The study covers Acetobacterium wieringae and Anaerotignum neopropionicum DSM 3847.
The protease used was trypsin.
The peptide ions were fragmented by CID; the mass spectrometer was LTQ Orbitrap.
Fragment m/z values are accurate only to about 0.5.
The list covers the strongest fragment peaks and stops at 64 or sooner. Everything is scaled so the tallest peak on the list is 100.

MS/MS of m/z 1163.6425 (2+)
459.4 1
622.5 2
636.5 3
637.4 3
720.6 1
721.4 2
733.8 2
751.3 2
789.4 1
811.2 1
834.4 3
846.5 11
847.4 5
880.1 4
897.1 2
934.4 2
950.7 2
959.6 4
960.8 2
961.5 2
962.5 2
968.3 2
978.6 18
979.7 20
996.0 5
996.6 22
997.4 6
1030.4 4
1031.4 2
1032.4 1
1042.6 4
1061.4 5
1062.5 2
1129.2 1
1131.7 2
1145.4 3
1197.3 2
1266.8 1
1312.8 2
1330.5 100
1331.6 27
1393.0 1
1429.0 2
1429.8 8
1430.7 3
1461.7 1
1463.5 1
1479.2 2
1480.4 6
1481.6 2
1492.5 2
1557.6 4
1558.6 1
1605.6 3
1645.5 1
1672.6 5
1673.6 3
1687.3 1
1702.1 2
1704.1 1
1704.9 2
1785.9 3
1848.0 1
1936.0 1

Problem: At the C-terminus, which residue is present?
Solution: Lysine, written K.

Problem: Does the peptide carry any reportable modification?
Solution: Yes (carbamidomethylation on C18).

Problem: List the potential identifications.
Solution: ELLANLDQVPATGAVIVC(+57.02)AFPK
Confidence: 90%

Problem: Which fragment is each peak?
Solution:
834.4  y(7)
1061.4  y(10) +GAV
1330.5  y(13) +PAT
1429.8  y(14) +V
1557.6  y(15) +Q
1672.6  y(16) +D
1785.9  y(17) +L
1042.6  y(20)(2+) +LAN
897.1  b(8)
996.6  b(9) +V
1492.5  b(15)
1605.6  b(16) +I
1704.9  b(17) +V
1145.4  y(11)-NH3
751.3  b(7)-H2O
880.1  b(8)-NH3
978.6  b(9)-H2O
979.7  b(9)-NH3
968.3  a(9)
997.4  b(9) isotope
1062.5  y(10) isotope
1331.6  y(13) isotope
1430.7  y(14) isotope
1558.6  y(15) isotope
1673.6  y(16) isotope